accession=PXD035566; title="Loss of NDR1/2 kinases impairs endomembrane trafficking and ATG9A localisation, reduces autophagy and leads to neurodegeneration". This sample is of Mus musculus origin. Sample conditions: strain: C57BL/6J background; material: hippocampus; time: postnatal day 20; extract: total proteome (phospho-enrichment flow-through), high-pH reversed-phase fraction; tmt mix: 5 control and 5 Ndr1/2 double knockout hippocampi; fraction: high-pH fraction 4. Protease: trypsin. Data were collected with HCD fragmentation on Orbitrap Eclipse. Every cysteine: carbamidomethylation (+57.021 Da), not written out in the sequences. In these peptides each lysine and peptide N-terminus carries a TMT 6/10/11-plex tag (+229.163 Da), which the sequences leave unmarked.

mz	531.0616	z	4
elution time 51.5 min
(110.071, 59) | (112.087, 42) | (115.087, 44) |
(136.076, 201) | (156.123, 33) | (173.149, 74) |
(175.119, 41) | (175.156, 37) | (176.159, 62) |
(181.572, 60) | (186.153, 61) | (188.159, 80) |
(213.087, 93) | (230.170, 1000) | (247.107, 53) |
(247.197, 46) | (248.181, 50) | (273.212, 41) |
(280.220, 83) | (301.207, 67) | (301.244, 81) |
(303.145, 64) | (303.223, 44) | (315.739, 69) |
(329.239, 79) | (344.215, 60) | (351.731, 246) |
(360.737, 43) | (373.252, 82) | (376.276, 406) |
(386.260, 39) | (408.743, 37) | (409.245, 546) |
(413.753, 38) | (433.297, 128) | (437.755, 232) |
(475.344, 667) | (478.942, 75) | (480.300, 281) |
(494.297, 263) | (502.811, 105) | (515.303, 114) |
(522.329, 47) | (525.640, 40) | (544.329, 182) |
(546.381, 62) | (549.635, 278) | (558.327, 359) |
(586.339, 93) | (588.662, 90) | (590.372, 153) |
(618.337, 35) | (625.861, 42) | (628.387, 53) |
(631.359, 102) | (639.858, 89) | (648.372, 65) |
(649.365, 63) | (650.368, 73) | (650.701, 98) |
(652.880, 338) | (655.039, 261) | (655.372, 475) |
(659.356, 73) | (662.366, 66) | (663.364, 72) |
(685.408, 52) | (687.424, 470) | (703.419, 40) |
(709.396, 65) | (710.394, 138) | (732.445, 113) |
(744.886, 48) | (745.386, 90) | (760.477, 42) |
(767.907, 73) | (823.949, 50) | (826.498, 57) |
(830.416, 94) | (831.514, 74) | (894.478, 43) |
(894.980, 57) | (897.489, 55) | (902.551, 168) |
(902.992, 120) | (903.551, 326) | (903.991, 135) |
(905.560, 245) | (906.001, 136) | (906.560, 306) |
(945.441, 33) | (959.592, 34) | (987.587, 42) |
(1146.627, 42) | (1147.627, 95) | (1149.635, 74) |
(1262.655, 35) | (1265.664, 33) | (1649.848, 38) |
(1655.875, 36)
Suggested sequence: KDDGLQYRPDVK (high)
Molecular formula: C86[13C]12H160N21[15N]3O27 | Mass error: -1.2 ppm | Source protein: Tomoregulin-1 (Tmeff1, Q6PFE7) | Neutral mass: 2120.217 Da
Peaks accounted for: 112.087 [immonium R-NH3], 136.076 [immonium Y], 230.170 [tag ion], 344.215 [y4++], 351.731 [b2++], 376.276 [y1], 409.245 [b3++], 413.753 [y5-NH3++], 437.755 [b4++], 475.344 [y2], 478.942 [b8+++], 494.297 [b5++], 549.635 [b10+++], 558.327 [b6++], 590.372 [y3], 639.858 [b7++], 652.880 [y9++], 687.424 [y4], 709.396 [b8-NH3++], 710.394 [y10++], 767.907 [y11++], 823.949 [b10++], 826.498 [y5-NH3], 959.592 [a5], 987.587 [b5]